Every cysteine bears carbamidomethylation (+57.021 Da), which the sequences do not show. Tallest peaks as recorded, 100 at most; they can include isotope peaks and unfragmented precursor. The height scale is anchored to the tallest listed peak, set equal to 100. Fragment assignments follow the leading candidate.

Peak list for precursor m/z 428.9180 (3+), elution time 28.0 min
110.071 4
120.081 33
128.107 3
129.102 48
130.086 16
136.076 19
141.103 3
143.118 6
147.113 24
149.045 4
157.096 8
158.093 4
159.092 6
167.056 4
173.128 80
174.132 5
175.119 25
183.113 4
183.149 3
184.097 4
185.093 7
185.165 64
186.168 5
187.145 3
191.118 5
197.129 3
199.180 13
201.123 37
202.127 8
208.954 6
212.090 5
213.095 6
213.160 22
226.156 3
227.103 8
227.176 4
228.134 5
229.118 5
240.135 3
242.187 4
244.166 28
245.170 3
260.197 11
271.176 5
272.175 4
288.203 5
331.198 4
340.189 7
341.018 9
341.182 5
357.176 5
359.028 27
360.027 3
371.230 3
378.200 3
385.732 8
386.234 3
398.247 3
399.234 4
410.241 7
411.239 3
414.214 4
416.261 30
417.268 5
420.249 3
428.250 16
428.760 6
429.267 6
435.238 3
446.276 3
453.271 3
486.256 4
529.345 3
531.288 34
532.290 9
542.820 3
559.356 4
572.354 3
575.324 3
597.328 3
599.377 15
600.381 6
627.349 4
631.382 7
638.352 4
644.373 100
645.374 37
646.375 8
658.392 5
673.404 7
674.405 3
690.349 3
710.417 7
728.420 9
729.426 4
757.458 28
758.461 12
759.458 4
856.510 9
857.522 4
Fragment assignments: y1 147.113 | y2 260.197 | y3 2+ 187.145 | y5 599.377 | y6 728.420 | y7 856.510 | y9 2+ 542.820 | b2 201.123 | y1-H2O 129.102 | y1-NH3 130.086 | y2-H2O 242.187 | y7-NH3 2+ 420.249 | b2-H2O 183.113 | a2 173.128 | internal-PEI 340.189 | internal-IKE 371.230 | internal-PEIL 453.271 | internal-DIKE 486.256 | a2 M+1 174.132 | b2 M+1 202.127 | y5 M+1 600.381 | y6 M+1 729.426
Putative IDs:
- SLDIKEPEILK [99%]
Chemical formula: C58H101N13O19
Theoretical neutral mass: 1283.7337 Da
Precursor mass error: -1.2 ppm
Explained intensity: 28%
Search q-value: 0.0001
From protein: Testis-expressed protein 2 (TEX2, Q8IWB9)

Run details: The material is from Homo sapiens. The sample: strain: U2OS; material: cells; genotype: TMEM55B wild type-GFP expression (adenovirus); extract: GFP pull-down, gel band, chymotrypsin digest. MS instrument: Orbitrap Fusion Lumos | fragmentation: HCD.